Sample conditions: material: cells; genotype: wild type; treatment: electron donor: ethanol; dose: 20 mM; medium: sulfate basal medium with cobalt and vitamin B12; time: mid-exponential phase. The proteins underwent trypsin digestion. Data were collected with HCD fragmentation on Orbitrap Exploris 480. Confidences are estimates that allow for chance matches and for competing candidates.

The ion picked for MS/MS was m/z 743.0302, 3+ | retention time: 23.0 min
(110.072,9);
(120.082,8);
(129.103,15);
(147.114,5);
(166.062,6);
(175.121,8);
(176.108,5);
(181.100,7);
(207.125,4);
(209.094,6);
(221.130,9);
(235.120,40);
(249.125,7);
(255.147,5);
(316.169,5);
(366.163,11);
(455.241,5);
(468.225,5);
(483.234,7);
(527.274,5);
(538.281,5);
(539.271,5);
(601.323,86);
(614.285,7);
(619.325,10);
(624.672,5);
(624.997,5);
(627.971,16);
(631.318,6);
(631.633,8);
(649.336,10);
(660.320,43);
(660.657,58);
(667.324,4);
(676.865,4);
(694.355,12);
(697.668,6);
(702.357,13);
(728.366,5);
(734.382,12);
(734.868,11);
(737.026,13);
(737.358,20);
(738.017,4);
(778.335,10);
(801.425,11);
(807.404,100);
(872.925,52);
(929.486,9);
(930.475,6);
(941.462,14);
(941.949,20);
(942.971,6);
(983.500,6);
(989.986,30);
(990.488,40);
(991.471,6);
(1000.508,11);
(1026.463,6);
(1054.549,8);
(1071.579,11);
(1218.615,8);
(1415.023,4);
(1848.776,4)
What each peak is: 175.121 is y1 +R, 619.325 is y5, 601.323 is y10^2, 694.355 is y12^2 +AD, 807.404 is y14^2 +PE, 872.925 is y15^2 +M, 941.462 is y16^2 +H, 627.971 is y16^3, 989.986 is y17^2 +P, 660.320 is y17^3, 249.125 is b2 +FT, 483.234 is b4 +PH, 614.285 is b5 +M, 255.147 is y2-17, 221.130 is a2, 455.241 is a4, 737.026 is precursor-18^3, 737.358 is precursor-17^3, 207.125 is internal-PH-28, 235.120 is internal-PH, 366.163 is internal-PHM, 110.072 is immonium H, 120.082 is immonium F, 660.657 is y17^3 iso1, 990.488 is y17^2 iso1
Interpretation: FTPHMPEADLRSPESPYPR (90%)
Elemental formula: C99H147N27O30S
Matched intensity: 68%
Backbone bonds with an ion: 8 of 18
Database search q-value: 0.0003
Protein match: Pyruvate carboxylase (C3Y92_12890, A0A4P6HN69)
Residues: 505-523
Order not shown by the fragments: F1-T2, P6-E7, A8-D9, L10-E14, S15-P18